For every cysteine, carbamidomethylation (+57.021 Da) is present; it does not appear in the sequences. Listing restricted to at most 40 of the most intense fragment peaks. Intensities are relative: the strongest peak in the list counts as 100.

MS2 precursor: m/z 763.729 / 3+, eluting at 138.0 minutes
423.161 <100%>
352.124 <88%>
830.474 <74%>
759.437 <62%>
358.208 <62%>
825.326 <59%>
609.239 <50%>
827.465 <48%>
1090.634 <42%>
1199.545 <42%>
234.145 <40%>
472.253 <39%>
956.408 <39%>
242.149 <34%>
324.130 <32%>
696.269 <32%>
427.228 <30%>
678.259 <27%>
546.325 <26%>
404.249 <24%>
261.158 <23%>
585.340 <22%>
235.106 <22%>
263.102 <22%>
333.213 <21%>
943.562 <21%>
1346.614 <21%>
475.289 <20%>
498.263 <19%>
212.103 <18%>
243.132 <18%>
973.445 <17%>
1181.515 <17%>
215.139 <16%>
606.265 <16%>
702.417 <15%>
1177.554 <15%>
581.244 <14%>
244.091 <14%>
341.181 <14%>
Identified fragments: y2 = 234.15, int SF = 235.11, int LAG = 242.15, int FL = 261.16, int DF = 263.10, a3 = 324.13, y3 = 333.21, b3 = 352.12, y4 = 404.25, b4 = 423.16, y5 = 475.29, y6 = 546.33, a5 = 581.24, b5 = 609.24, b6-H2O = 678.26, b6 = 696.27, y8 = 702.42, y9 = 759.44, b7-H2O = 825.33, y10 = 830.47, y11 = 943.56, y12 = 1090.63, b10 = 1199.55, b11 = 1346.61
Matches: {"(ac)-GDHAWSFLKDFLAGGVAAAVSK": "almost certain, 99%"}
PTMs: acetylation on the N-terminus
Molecular formula: C106H157N27O30
Intensity explained: 69%
Bond coverage: 14 of 21
Observed mass: 2288.165 Da

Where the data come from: The sample was sourced from Homo sapiens. Sample conditions: strain: PC3; material: cells; time: 4 hours; extract: whole cell protein. Cleavage enzyme: trypsin. The experiment used Q Exactive Plus as its mass spectrometer.